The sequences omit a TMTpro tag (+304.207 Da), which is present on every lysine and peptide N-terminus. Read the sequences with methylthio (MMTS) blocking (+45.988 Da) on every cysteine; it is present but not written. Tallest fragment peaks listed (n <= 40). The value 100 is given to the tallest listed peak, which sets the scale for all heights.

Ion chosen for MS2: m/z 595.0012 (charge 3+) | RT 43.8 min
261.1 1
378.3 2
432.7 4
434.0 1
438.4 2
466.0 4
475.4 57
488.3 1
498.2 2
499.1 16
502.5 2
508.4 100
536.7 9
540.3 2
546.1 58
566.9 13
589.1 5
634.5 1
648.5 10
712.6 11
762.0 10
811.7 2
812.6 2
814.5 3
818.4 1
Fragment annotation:
488.3  y4+
566.9  b4++
648.5  b5++
432.7  b5+++
712.6  b6++
475.4  b6+++
762.0  b7++
508.4  b7+++
546.1  b8+++
589.1  precursor-H2O+++
Candidate: EKEHYQVLE (highly likely)
Precursor error: +0.5 ppm | Residues the ladder does not order: E1-H4

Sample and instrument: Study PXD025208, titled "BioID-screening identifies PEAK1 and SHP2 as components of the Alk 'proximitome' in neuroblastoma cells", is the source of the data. Species of origin: Homo sapiens. Recorded for this sample: strain: neuroblastoma cell line expressing inducible ALK-BirA*; material: cells; extract: streptavidin pull-down of biotinylated proteins. Digestion enzyme: trypsin. Fragment spectra were generated by CID and measured on Orbitrap Fusion Lumos. Fragments were measured at unit resolution, so match them within 0.5 m/z.